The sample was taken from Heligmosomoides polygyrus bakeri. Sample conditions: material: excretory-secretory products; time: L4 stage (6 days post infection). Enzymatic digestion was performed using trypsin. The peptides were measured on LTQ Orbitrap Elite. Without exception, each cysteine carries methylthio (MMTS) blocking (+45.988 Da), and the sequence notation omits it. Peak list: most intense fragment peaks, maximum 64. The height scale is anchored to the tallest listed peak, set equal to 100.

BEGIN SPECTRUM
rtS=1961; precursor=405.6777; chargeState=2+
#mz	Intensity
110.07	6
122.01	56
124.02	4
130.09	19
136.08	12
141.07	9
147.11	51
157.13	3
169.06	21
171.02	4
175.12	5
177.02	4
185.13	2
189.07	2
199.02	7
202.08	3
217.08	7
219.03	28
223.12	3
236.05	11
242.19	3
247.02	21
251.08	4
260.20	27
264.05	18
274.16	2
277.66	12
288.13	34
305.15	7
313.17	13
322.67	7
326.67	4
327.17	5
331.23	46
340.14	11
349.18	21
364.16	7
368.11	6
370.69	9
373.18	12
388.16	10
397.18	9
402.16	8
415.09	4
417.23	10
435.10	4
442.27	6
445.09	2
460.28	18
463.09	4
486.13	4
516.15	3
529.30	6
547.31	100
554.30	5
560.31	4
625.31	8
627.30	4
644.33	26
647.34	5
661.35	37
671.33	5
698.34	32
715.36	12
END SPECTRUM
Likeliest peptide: CNSEALK (secure)
Modified residues: only the fixed ones | Calculated monoisotopic mass: 809.3412 Da | Mass error: -0.4 ppm | Bonds covered: 5 of 6 | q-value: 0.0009 | Protein: Ground-like domain-containing protein (HPBE_LOCUS17655, A0A183G7B0) | Residues: 159-165 | Taxon: Heligmosomoides polygyrus
Marked peaks: 547.31 y5 | 122.01 a1 | 147.11 y1 | 661.35 y6 | 260.20 y2 | 644.33 y6-NH3 | 247.02 b2-NH3 | 130.09 y1-NH3 | 264.05 b2 | 460.28 y4 | 236.05 a2 | 402.16 internal NSEA | 322.67 y6-NH3++ | 217.08 internal SE | 442.27 y4-H2O | 529.30 y5-H2O | 463.09 b4-NH3 | 157.13 internal AL-CO | 242.19 y2-H2O | 202.08 internal NS | 274.16 y5++ | 185.13 internal AL